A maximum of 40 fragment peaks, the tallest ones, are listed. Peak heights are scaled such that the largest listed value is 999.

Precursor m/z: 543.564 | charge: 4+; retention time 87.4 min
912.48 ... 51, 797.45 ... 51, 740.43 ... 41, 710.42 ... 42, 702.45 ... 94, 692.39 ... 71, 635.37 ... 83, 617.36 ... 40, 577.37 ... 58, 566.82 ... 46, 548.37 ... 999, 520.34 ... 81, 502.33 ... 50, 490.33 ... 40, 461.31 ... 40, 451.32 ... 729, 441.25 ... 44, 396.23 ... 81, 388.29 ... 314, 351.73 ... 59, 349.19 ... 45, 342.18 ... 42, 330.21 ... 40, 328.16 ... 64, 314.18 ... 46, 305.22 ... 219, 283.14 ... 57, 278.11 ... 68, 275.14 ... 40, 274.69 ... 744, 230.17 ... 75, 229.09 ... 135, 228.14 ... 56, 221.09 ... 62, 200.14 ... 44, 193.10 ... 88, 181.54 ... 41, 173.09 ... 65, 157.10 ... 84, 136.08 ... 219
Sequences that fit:
1. VGGNLDSK(tmtpro)GYGVATPK(tmtpro): 0.85
Calculated mass: 2170.2243 Da
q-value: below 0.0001
Order taken from the database: V1-G2, G3-N4, D6-G9, Y10-T14
Labelled peaks:
912.48 ... 51 ?, 797.45 ... 51 ?, 740.43 ... 41 int SK(tmtpro)GY, 710.42 ... 42 int K(tmtpro)GYG, 702.45 ... 94 y4-H2O+, 692.39 ... 71 int DSK(tmtpro)G, 635.37 ... 83 int DSK(tmtpro), 617.36 ... 40 int DSK(tmtpro)-H2O, 577.37 ... 58 int SK(tmtpro)G, 566.82 ... 46 b9++, 548.37 ... 999 y2+, 520.34 ... 81 int SK(tmtpro), 502.33 ... 50 int SK(tmtpro)-H2O, 490.33 ... 40 int K(tmtpro)G, 461.31 ... 40 ?, 451.32 ... 729 y1+, 441.25 ... 44 b5+, 396.23 ... 81 ?, 388.29 ... 314 ?, 351.73 ... 59 y4-H2O++, 349.19 ... 45 ?, 342.18 ... 42 int GGNL, 330.21 ... 40 ?, 328.16 ... 64 b4+, 314.18 ... 46 ?, 305.22 ... 219 whole tag, 283.14 ... 57 ?, 278.11 ... 68 int GYG, 275.14 ... 40 ?, 274.69 ... 744 y2++, 230.17 ... 75 ?, 229.09 ... 135 int GGN, 228.14 ... 56 int NL, 221.09 ... 62 int GY, 200.14 ... 44 int NL-CO, 193.10 ... 88 int GY-CO, 181.54 ... 41 ?, 173.09 ... 65 int AT, 157.10 ... 84 b2+, 136.08 ... 219 immonium Y

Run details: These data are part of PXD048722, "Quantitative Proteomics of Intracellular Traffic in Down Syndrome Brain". Species of origin: Mus musculus. Cleavage enzyme: trypsin. Instrument of acquisition: Orbitrap Fusion.